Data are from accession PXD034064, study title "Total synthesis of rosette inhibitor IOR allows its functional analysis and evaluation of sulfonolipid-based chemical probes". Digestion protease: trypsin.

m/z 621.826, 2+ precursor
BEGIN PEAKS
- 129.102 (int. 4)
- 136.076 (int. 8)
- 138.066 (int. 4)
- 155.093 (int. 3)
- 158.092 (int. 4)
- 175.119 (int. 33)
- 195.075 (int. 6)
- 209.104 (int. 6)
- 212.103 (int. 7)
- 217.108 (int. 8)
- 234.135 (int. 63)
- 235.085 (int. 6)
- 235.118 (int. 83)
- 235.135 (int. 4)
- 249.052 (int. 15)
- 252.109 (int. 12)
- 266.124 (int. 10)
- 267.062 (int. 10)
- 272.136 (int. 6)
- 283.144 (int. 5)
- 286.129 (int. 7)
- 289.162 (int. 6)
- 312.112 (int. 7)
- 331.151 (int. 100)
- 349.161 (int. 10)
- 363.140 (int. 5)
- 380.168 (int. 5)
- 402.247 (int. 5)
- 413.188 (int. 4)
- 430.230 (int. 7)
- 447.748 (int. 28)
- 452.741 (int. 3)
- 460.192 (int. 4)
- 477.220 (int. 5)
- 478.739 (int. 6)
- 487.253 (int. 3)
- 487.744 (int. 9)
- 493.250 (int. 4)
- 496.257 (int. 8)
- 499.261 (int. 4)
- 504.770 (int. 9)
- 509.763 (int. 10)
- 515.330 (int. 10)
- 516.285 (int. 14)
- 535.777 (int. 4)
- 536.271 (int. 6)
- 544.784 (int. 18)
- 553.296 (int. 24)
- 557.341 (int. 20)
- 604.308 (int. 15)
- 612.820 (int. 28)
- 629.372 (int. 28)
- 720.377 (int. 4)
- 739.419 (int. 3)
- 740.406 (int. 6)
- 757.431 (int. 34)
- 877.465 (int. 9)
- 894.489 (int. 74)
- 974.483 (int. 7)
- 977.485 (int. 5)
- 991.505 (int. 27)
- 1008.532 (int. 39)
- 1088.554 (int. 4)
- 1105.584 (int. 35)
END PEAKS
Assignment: HPNHQLNLNR
Certainty: 99%
Not ruled out: none
Theoretical neutral mass: 1241.6378 Da
Cleavages seen: 9 of 9
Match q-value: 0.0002
Observed mass: 1241.637 Da
Residues whose order the peaks leave open: none
Fragment annotation:
158.09  y1-NH3
175.12  y1
212.10  internal-PN
217.11  b2-H2O
235.12  b2
252.11  internal-NH
266.12  internal-HQ
272.14  y2-NH3
289.16  y2
331.15  b3-H2O
349.16  b3
380.17  internal-NHQ
402.25  y3
447.75  y7(2+)
477.22  internal-PNHQ
493.25  internal-NHQL
496.26  y8-NH3(2+)
499.26  y4-NH3
504.77  y8(2+)
516.29  y4
544.78  y9-NH3(2+)
553.30  y9(2+)
612.82  precursor-H2O(2+)
629.37  y5
740.41  y6-NH3
757.43  y6
877.47  y7-NH3
894.49  y7
991.51  y8-NH3
1008.53  y8
1088.55  y9-NH3
1105.58  y9